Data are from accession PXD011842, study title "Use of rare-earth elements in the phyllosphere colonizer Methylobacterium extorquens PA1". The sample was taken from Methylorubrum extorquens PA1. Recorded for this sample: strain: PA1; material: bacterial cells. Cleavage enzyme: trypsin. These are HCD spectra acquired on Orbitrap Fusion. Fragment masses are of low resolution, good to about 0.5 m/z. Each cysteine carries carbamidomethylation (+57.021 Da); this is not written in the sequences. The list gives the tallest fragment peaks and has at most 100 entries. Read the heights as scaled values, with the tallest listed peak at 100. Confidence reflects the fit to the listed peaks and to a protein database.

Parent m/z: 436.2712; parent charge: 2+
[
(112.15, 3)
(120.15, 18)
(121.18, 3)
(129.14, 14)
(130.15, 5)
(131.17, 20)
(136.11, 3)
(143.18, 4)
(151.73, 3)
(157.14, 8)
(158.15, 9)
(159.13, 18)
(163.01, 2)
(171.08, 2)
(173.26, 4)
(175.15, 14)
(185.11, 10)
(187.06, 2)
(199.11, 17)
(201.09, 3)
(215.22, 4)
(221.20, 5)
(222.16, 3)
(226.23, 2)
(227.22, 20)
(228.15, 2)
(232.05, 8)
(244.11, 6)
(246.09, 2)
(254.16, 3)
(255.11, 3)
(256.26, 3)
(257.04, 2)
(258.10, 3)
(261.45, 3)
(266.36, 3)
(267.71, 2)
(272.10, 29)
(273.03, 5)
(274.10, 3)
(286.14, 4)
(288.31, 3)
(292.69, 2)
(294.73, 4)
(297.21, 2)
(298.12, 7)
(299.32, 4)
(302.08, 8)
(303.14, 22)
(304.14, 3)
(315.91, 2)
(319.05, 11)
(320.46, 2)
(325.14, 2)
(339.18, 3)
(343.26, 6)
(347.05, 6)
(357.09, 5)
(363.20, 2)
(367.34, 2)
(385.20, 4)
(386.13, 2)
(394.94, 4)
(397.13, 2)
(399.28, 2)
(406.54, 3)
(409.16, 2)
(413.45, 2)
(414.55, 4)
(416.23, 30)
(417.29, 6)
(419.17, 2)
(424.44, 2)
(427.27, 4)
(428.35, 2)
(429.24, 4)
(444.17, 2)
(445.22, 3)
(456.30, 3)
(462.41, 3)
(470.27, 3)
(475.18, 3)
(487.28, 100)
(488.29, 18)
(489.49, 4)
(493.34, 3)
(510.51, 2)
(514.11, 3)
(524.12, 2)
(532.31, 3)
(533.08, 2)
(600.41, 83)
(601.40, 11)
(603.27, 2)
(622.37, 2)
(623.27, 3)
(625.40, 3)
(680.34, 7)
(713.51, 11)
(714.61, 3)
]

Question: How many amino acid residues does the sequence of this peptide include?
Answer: It has 9 residues.

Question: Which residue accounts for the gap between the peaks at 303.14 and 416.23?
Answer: The spacing of 113.09 matches leucine or isoleucine (L/I), whose residue mass is 113.08.

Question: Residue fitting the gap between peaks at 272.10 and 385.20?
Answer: The separation is 113.10, consistent with leucine or isoleucine (L/I) at residue mass 113.08.

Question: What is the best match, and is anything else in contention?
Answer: SAILAIAGR
Conf.: confident, 98%

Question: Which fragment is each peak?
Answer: y1 175.15 | y2 232.05 | y3 303.14 | y4 416.23 | y5 487.28 | y6 600.41 | y7 713.51 | b2 159.13 | b3 272.10 | b4 385.20 | b5 456.30 | y1-H2O 157.14 | y1-NH3 158.15 | y3-NH3 286.14 | y5-NH3 470.27 | b3-H2O 254.16 | b7-H2O 622.37 | a2 131.17 | y4 13C 417.29 | y5 13C 488.29 | y6 13C 601.40 | y7 13C 714.61

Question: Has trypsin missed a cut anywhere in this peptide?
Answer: None were missed.

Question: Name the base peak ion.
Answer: Peak m/z 487.28 -> y5: the last 5 residues (AIAGR), charge 1+.